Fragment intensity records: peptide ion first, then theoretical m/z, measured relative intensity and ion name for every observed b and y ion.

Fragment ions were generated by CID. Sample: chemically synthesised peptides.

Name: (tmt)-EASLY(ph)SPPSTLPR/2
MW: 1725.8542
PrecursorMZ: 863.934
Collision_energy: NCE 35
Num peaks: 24
272.172 370 y2
359.213 539 b1
385.256 140 y3
430.250 430 b2
486.303 200 y4
517.282 380 b3
573.336 100 y5
605.797 20 y10++
630.366 280 b4
670.388 180 y6
684.832 10 y12++
767.441 999 y7
873.396 190 b5
960.428 579 b6
1057.480 100 b7
1097.503 290 y9
1154.533 30 b8
1210.587 270 y10
1241.565 30 b9
1297.619 460 y11
1342.613 20 b10
1368.656 380 y12
1455.697 150 b11
1552.750 70 b12

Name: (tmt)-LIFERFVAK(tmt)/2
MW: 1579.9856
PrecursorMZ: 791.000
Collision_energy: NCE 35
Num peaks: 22
343.254 298 b1
376.276 999 y1
425.279 106 y5++
444.779 64 b5++
447.313 128 y2
456.338 170 b2
518.313 42 b6++
546.381 255 y3
563.335 106 y7++
567.847 21 b7++
603.407 340 b3
619.877 106 y8++
693.450 319 y4
732.449 489 b4
849.551 319 y5
888.550 85 b5
978.593 85 y6
1035.619 149 b6
1125.662 170 y7
1134.687 85 b7
1205.724 468 b8
1238.746 298 y8

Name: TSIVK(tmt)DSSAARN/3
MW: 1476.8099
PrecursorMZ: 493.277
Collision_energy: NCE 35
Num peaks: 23
189.087 60 b2
289.162 20 y2
302.171 120 b3
303.154 20 y6++
360.199 130 y3
360.667 60 y7++
379.752 260 b5++
401.239 160 b4
431.236 739 y4
437.266 350 b6++
480.782 999 b7++
518.268 539 y5
524.298 170 b8++
539.296 689 y8++
559.816 100 b9++
588.830 709 y9++
595.335 30 b10++
605.300 290 y6
645.372 450 y10++
673.385 170 b11++
688.888 20 y11++
720.327 350 y7
758.497 20 b5

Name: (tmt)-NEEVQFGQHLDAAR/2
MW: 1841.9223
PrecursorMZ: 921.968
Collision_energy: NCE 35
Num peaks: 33
317.193 809 y3
344.213 230 b1
432.220 210 y4
473.256 549 b2
545.304 250 y5
571.789 20 y10++
602.298 999 b3
621.323 70 y11++
649.820 220 b9++
682.363 280 y6
685.844 20 y12++
701.367 490 b4
706.362 230 b10++
750.365 779 y13++
763.875 100 b11++
799.394 110 b12++
810.422 120 y7
829.425 659 b5
834.913 130 b13++
867.443 539 y8
976.494 270 b6
1014.512 450 y9
1033.515 130 b7
1142.570 310 y10
1161.574 290 b8
1241.639 400 y11
1298.633 150 b9
1370.681 240 y12
1411.717 60 b10
1499.724 170 y13
1526.744 509 b11
1597.781 90 b12
1668.818 130 b13